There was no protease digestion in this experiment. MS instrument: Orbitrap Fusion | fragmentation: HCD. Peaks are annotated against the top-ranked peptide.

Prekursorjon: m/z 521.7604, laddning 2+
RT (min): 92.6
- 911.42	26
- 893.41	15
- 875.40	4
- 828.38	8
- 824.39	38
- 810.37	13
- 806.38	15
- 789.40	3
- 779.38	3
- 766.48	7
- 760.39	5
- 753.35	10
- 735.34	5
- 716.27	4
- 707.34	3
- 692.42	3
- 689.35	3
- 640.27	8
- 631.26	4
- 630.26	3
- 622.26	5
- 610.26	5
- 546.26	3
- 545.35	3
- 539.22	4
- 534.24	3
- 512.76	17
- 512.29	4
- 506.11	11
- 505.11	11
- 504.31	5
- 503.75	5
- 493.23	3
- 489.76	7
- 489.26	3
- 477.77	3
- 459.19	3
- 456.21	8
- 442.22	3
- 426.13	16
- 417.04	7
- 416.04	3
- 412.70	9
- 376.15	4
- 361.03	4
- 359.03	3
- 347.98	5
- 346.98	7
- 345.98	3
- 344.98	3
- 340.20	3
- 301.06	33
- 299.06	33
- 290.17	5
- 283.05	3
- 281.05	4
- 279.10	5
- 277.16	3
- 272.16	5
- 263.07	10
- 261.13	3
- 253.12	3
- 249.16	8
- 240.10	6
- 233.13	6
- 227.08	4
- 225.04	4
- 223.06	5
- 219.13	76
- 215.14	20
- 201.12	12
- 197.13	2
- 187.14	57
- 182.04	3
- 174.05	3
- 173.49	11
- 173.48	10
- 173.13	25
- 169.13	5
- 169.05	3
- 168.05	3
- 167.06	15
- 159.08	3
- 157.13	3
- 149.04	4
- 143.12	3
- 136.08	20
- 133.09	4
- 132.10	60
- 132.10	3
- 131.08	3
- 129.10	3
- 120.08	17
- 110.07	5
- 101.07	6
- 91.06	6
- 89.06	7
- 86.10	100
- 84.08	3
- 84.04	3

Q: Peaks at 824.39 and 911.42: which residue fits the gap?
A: The gap comes to 87.03. The residue that fits is serine (S), residue mass 87.03.

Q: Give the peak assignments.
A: 132.10 is y1+ | 219.13 is y2+ | 290.17 is y3+ | 828.38 is y7+ | 215.14 is b2+ | 493.23 is b4+ | 640.27 is b5+ | 753.35 is b6+ | 824.39 is b7+ | 911.42 is b8+ | 201.12 is y2-H2O+ | 272.16 is y3-H2O+ | 810.37 is y7-H2O+ | 197.13 is b2-H2O+ | 622.26 is b5-H2O+ | 689.35 is b6-CH4SO+ | 735.34 is b6-H2O+ | 760.39 is b7-CH4SO+ | 806.38 is b7-H2O+ | 893.41 is b8-H2O+ | 187.14 is a2+ | 489.76 is p-CH4SO++ | 512.76 is p-H2O++ | 131.08 is internal AS-CO | 159.08 is internal AS | 233.13 is internal M[Oxidation]L-CO | 249.16 is internal LY-CO | 261.13 is internal M[Oxidation]L | 263.07 is internal DM[Oxidation] | 277.16 is internal LY | 279.10 is internal YD | 376.15 is internal DM[Oxidation]L | 426.13 is internal YDM[Oxidation] | 539.22 is internal LYDM[Oxidation] | 86.10 is imm. L/I | 136.08 is imm. Y

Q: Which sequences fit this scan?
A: TLYDM[Oxidation]LASI
Match probability: 99%

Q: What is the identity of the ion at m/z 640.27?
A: The peak at m/z 640.27 is the ion b5+, which here means the first 5 residues (TLYDM), charge 1+.

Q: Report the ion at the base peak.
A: m/z 86.10 is assigned as imm. L/I, that is, the immonium ion of leucine or isoleucine.